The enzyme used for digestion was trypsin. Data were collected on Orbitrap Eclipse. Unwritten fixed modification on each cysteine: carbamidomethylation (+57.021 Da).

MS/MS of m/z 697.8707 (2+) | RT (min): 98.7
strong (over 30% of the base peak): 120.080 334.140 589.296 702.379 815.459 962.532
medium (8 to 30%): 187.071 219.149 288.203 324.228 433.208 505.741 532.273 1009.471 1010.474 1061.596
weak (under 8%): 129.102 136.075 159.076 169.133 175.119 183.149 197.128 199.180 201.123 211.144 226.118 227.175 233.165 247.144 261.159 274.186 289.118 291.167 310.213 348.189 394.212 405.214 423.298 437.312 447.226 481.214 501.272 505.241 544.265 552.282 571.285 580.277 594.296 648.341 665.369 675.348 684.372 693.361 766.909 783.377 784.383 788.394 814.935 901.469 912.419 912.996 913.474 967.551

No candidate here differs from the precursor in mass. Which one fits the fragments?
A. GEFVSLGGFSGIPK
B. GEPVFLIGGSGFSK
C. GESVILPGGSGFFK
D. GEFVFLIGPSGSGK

Final answer: D, GEFVFLIGPSGSGK. Tally of matched b and y ions: 5 for A, 1 for B, 1 for C and 13 for D.

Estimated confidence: 0.99
Annotation:
291.167,y3
348.189,y4
532.273,y6
589.296,y7
702.379,y8
815.459,y9
962.532,y10
1061.596,y11
187.071,b2
334.140,b3
433.208,b4
580.277,b5
693.361,b6
129.102,y1-H2O
571.285,y7-H2O
684.372,y8-H2O
675.348,b6-H2O
159.076,a2
405.214,a4
552.282,a5
665.369,a6
199.180,internal-LI-CO
219.149,internal-FV-CO
227.175,internal-LI
233.165,internal-FL-CO
247.144,internal-FV
261.159,internal-FL
394.212,internal-FVF
120.080,Imm-F
Likely interfering peptide: VPLLLLDSDIPENEHDLR, 3+, precursor 696.70. Ions: y1 175.119, b2 197.128, y2 288.203, b3 310.213, b4 423.298, y6 783.377, y7 912.419, y8 1009.471